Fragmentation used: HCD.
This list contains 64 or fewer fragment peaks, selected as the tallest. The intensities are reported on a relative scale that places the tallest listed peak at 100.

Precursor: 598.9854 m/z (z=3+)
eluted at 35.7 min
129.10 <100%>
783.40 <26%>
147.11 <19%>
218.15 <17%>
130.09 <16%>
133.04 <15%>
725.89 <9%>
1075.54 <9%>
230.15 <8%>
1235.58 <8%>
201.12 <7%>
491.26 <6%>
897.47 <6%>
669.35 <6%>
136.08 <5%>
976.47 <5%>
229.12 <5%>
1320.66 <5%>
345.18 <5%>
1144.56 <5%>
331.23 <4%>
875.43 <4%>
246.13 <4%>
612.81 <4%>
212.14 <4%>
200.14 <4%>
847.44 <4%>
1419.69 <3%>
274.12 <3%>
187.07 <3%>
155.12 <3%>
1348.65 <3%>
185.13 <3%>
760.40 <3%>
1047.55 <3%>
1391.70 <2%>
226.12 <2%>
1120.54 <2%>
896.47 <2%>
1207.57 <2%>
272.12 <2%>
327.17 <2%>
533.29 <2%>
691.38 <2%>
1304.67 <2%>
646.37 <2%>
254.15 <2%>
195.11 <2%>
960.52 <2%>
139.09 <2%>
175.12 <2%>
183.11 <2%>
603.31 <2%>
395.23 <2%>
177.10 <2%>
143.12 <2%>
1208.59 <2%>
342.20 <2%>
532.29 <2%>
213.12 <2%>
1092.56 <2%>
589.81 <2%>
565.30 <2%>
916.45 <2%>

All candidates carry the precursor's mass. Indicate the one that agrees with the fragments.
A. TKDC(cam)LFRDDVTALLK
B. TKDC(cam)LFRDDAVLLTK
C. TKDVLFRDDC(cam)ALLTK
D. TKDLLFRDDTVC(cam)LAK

It is D, TKDLLFRDDTVC(cam)LAK. b and y ions matched in the spectrum: 6 for A, 6 for B, 6 for C and 14 for D.

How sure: confident, 99%
Peaks accounted for:
  129.10 y1-H2O+
  783.40 y13++
  147.11 y1+
  218.15 y2+
  130.09 y1-NH3+
  133.04 immonium C(cam)
  725.89 y12++
  230.15 b2+
  201.12 y2-NH3+
  491.26 y4+
  669.35 y11++
  1320.66 y11-NH3+
  345.18 b3+
  331.23 y3+
  612.81 y10++
  212.14 b2-H2O+
  200.14 y2-H2O+
  847.44 y14++
  1207.57 y10-NH3+
  327.17 b3-H2O+
  691.38 y6+
  1304.67 b11+
  603.31 b10++
  342.20 DLL internal
  532.29 LFRD internal
  213.12 b2-NH3+
  565.30 y14+++